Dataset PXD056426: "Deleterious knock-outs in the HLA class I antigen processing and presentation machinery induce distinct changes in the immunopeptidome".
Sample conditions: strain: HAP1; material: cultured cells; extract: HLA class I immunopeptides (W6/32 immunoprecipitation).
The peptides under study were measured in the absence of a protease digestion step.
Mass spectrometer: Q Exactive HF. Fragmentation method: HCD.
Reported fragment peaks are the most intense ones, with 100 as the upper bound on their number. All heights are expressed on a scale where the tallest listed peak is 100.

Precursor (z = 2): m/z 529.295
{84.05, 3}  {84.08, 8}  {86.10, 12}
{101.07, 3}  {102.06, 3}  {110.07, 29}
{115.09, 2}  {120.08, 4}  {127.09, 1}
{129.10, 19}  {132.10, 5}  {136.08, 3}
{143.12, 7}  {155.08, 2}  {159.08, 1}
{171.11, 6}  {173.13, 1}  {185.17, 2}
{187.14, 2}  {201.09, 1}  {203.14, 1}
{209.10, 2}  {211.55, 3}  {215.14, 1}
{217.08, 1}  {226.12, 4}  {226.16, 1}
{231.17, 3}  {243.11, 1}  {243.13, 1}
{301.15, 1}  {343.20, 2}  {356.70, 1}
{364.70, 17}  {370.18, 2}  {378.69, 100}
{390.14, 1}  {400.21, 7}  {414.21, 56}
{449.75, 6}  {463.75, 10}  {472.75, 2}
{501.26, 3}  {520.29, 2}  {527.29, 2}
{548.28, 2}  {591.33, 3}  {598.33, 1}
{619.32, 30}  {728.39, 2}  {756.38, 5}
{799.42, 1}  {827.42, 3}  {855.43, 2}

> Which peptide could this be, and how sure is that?
REVYAHAVL [0.98]

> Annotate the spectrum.
132.10 y1 | 231.17 y2 | 548.28 b4 | 619.32 b5 | 756.38 b6 | 378.69 b6++ | 827.42 b7 | 414.21 b7++ | 463.75 b8++ | 370.18 b6-NH3++ | 591.33 a5 | 728.39 a6 | 799.42 a7 | 520.29 precursor-H2O++ | 143.12 internal-AV-CO | 171.11 internal-AV | 209.10 internal-AH | 84.05 imm. E-H2O | 86.10 imm. L/I | 102.06 imm. E | 110.07 imm. H | 136.08 imm. Y